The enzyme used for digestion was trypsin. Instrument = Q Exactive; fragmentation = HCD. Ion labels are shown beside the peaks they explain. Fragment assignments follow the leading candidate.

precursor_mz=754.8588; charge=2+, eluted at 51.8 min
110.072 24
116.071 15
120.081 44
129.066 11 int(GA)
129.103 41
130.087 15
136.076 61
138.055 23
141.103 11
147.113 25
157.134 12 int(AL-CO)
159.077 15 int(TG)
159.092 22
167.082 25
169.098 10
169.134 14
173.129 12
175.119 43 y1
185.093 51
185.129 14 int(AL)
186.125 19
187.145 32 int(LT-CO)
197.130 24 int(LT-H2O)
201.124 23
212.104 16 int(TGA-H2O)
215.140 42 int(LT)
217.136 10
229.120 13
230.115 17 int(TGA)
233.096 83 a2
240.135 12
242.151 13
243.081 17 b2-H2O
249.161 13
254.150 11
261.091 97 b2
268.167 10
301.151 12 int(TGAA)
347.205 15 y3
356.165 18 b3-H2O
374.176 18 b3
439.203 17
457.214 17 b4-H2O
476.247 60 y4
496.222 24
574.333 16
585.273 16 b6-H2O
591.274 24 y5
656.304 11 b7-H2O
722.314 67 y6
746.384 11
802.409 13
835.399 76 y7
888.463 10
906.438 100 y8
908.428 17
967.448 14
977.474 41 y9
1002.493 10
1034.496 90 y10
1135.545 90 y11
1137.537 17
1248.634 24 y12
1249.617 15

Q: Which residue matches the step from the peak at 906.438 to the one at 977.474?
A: Measured gap 71.036 versus residue mass 71.037: a match to alanine (A).

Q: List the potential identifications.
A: EMLTGAALMDEATR (very strong)

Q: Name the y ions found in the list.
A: y1, y3, y4, y5, y6, y7, y8, y9, y10, y11 and y12.